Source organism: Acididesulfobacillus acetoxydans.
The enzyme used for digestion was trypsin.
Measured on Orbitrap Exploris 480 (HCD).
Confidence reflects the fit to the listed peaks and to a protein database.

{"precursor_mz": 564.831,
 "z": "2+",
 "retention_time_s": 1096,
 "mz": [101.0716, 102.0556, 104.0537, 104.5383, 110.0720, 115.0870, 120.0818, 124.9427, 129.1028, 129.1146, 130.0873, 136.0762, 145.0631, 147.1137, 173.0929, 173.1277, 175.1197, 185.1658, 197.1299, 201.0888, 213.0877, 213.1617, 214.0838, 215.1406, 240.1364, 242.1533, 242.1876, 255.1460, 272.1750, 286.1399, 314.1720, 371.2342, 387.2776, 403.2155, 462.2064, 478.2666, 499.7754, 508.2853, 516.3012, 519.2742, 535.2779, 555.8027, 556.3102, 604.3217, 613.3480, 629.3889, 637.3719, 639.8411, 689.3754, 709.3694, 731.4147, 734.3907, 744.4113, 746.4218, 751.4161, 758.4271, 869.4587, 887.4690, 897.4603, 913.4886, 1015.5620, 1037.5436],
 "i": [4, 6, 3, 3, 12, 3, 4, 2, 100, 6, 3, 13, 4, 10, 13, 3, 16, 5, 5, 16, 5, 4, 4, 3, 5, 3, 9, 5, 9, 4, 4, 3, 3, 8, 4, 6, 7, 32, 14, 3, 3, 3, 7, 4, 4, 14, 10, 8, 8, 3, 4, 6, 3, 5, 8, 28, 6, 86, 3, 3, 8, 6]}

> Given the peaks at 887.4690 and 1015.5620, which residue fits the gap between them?
The two peaks differ by 128.0930; this matches lysine (K), residue mass 128.0950.

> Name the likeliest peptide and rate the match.
IKEELLMPR
Estimated confidence: almost certain
Runners-up: none

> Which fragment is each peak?
y1 at 175.1197, y2 at 272.1750, y3 at 403.2155, y4 at 516.3012, y5 at 629.3889, y6 at 758.4271, y7 at 887.4690, y8 at 1015.5620, y8 2+ at 508.2853, b2 at 242.1876, b3 at 371.2342, b5 at 613.3480, y2-NH3 at 255.1460, y7-H2O at 869.4587, y8-NH3 2+ at 499.7754, precursor-NH3 2+ at 556.3102, Imm-E at 102.0556, Imm-M at 104.0537, Imm-R at 129.1146

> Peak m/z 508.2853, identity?
That's y8 2+ at m/z 508.2853, in other words the last 8 residues (KEELLMPR), charge 2+.

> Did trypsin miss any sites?
The peptide has 1, after K2.